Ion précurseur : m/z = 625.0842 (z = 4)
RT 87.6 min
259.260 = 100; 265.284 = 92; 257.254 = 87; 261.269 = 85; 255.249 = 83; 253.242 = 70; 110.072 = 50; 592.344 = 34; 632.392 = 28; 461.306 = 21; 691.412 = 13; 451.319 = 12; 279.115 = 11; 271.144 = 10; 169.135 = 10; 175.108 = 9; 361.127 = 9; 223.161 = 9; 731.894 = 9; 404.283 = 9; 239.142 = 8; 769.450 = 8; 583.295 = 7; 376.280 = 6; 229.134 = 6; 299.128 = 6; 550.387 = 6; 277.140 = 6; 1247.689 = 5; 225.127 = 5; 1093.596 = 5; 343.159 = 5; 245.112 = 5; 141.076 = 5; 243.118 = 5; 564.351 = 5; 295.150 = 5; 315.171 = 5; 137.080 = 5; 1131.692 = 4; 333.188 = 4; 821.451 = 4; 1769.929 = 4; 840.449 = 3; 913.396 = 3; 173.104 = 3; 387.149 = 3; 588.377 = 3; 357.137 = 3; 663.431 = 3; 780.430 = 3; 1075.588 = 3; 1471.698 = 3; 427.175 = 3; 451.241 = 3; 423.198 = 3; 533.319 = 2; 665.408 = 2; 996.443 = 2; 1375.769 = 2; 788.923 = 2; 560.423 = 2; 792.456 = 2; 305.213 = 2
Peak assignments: y1 = 451.32; y2 = 550.39; y3 = 665.41; y8 = 1247.69; y10²⁺ = 731.89; y11²⁺ = 788.92; b1 = 404.28; b2 = 461.31; b3 = 592.34; b4 = 691.41; a3 = 564.35; cleaved tag = 305.21
Call: (+304.21)-VGMVETNSQDRPVDDVK(+304.21), probability 90%
Mods: a TMTpro tag on the N-terminus and a TMTpro tag on K17 | Mass error: -2.5 ppm | Neutral mass: 2496.308 Da | Stretches of unproven order: E5-T6, S8-Q9, D10-D14

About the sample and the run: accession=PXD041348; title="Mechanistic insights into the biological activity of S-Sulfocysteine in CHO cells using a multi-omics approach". In terms of species, the sample is from Cricetulus griseus. Enzymatic digestion was performed using trypsin. For these measurements the instrument was timsTOF Pro.